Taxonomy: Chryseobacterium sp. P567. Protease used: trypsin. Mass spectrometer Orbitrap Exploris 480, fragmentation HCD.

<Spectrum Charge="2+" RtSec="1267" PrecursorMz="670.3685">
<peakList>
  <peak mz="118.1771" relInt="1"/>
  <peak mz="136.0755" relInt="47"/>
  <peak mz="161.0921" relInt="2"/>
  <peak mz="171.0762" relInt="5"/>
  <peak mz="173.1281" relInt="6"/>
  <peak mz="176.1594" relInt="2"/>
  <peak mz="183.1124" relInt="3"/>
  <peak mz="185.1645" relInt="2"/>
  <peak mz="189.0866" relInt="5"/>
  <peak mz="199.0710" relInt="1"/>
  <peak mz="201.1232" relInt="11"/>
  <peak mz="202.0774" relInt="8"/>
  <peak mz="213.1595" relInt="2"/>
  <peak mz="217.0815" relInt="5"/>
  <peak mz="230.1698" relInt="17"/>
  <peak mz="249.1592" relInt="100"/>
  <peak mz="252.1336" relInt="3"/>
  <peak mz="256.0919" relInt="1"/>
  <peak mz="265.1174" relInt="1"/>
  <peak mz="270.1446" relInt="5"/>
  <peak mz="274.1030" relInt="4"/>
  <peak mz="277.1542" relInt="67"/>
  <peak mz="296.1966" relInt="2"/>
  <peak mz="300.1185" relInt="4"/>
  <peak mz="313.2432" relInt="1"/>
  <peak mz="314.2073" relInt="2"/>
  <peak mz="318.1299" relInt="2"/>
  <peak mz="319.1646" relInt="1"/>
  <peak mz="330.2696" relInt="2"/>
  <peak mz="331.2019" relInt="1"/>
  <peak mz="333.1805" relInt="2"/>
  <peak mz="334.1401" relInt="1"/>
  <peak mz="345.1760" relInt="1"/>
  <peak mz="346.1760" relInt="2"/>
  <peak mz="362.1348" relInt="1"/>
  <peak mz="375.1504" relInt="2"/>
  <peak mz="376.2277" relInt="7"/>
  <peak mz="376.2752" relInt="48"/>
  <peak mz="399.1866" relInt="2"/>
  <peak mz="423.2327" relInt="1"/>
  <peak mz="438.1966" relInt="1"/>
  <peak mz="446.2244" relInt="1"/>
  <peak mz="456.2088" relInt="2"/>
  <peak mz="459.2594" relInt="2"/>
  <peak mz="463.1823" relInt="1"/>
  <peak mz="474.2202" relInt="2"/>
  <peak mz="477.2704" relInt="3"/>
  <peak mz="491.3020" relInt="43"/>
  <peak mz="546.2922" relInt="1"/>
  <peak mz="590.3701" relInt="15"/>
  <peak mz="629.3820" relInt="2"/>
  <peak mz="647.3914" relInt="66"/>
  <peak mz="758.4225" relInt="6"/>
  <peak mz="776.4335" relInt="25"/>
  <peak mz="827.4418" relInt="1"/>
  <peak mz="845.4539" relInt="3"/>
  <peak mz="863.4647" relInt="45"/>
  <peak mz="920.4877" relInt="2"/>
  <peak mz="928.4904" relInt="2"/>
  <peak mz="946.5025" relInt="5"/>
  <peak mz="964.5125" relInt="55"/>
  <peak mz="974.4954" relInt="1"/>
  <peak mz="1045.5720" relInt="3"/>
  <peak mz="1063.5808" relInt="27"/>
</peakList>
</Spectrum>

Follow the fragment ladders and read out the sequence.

The 2+ precursor at m/z 670.3685 corresponds to a neutral mass of 1338.722 Da.

For the y series, read from the C-terminus and start from water plus a proton (19.018):
y1 376.2752: +357.2574 = K(+229.16)
y2 491.3020: +115.0268 = D
y3 590.3701: +99.0681 = V
y4 647.3914: +57.0213 = G
y5 776.4335: +129.0421 = E
y6 863.4647: +87.0312 = S
y7 964.5125: +101.0478 = T
y8 1063.5808: +99.0683 = V
Last y ion to MH+: 276.15 = a gap that fits L/I + Y (order open)

b ladder, read from the N-terminal end, beginning with a proton (1.007):
b2 277.1542: +276.1469 = a gap that fits L/I + Y (order open)
b4 477.2704: +200.1162 = a gap that fits L/I + S, or T + V (order open)

These steps get as far as {276.1469}VTSEGVDK(tmt), leaving the gaps open.

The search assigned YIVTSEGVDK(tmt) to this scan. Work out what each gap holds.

YI weighs 276.147, for the gap of 276.1469.
Whole peptide: calculated 1338.723 Da, measured 1338.722.

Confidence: 0.99
Peaks accounted for:
immonium Y	136.0755
internal TS-CO	161.0921
internal TS-H2O	171.0762
internal VT-CO	173.1281
internal VT-H2O	183.1124
internal IV-CO	185.1645
internal TS	189.0866
internal SE-H2O	199.0710
internal VT	201.1232
internal IV	213.1595
internal SE	217.0815
intact tag	230.1698
a2	249.1592
internal SEG-H2O	256.0919
internal SEG	274.1030
b2	277.1542
internal IVT-H2O	296.1966
internal TSE-H2O	300.1185
internal IVT	314.2073
internal TSE	318.1299
internal TSEG	375.1504
y1	376.2752
y6-H2O^2+	423.2327
b4-H2O	459.2594
b4	477.2704
y2	491.3020
b5-H2O	546.2922
y3	590.3701
y4-H2O	629.3820
y4	647.3914
y5-H2O	758.4225
y5	776.4335
y6-H2O	845.4539
y6	863.4647
y7-H2O	946.5025
y7	964.5125
y8-H2O	1045.5720
y8	1063.5808